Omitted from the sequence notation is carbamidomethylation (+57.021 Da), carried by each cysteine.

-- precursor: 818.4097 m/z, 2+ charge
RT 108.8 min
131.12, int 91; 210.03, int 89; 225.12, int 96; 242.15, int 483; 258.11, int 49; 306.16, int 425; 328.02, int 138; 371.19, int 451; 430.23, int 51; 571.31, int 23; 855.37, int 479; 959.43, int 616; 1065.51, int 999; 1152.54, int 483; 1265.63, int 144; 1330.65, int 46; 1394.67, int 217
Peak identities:
306.16	y2
855.37	y7
1065.51	y9
1152.54	y10
1265.63	y11
1394.67	y12
242.15	b2
371.19	b3
571.31	b5
1330.65	b12
225.12	b2-NH3
258.11	internal QE
Proposed peptides: {"LQELSPLPAHEDMR": "probable"}
Molecular formula: C70H114N20O23S; Theoretical neutral mass: 1634.8086 Da; Precursor error: -2.3 ppm; Backbone bonds with an ion: 6 of 13; Neutral mass: 1634.805 Da; Stretches of unproven order: L1-Q2, P6-L7, P8-D12, M13-R14

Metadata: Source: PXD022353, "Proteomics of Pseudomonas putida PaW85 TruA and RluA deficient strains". The sample under study is from Pseudomonas putida KT2440. Conditions of this sample: strain: PaW85 (KT2440 isogenic); material: whole cells; genotype: truA deletion; medium: M9 glucose + casamino acids; time: mid-log phase. Enzymatic digestion was performed using trypsin. Tandem mass spectra were obtained on LTQ Orbitrap XL.